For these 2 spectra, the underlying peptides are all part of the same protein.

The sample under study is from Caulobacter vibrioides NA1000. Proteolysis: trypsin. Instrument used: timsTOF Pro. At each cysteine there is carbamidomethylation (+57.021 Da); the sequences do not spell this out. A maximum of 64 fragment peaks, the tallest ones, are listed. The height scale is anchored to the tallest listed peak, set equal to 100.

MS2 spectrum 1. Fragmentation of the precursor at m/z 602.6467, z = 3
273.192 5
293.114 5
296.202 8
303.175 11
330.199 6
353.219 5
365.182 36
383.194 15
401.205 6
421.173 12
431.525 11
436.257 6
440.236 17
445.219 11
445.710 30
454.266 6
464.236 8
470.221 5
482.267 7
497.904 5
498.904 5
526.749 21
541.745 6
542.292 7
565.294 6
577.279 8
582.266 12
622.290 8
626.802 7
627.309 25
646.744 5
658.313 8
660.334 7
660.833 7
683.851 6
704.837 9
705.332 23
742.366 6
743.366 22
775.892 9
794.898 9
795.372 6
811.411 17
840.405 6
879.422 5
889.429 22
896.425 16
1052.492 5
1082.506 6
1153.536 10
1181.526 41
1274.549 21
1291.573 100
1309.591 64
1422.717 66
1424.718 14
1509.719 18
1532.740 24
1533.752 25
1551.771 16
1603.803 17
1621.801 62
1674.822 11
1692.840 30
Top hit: LAAQGLVAWTHGNNPEK
How sure: very strong, 99%
Assignments: 658.313 (y(6)), 795.372 (y(7)), 896.425 (y(8)), 1082.506 (y(9)), 541.745 (y(9)++), 1153.536 (y(10)), 577.279 (y(10)++), 626.802 (y(11)++), 1422.717 (y(13)), 775.892 (y(14)++), 1621.801 (y(15)), 811.411 (y(15)++), 1692.840 (y(16)), 660.334 (b(13)++), 470.221 (y(4)-NH3), 1532.740 (y(14)-H2O), 1533.752 (y(14)-NH3), 1603.803 (y(15)-H2O), 1674.822 (y(16)-H2O), 660.833 (b(13)++ M+1)

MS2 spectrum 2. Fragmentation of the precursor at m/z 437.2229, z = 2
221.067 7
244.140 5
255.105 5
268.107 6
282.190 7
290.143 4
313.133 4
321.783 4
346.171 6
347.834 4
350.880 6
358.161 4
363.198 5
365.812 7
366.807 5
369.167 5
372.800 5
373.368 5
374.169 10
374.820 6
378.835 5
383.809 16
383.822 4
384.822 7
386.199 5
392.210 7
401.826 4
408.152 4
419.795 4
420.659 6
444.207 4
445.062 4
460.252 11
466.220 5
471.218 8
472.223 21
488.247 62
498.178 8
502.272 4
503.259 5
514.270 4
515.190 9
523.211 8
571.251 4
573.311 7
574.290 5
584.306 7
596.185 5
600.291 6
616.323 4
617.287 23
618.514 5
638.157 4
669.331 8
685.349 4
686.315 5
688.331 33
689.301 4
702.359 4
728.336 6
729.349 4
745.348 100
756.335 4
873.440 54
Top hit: KGAQ(deam)PTDR
How sure: very strong, 98%
Assignments: 290.143 (y(2)), 488.247 (y(4)), 617.287 (y(5)), 688.331 (y(6)), 745.348 (y(7)), 386.199 (b(4)), 584.306 (b(6)), 374.169 (y(3)-NH3), 471.218 (y(4)-NH3), 873.440 (prec)

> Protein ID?
Small ribosomal subunit protein bS16 (rpsP, B8GVS9).

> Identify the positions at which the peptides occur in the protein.
KGAQPTDR (64-71), LAAQGLVAWTHGNNPEK (76-92).

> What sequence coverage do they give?
Coverage by residue: 25 of 165 (15%).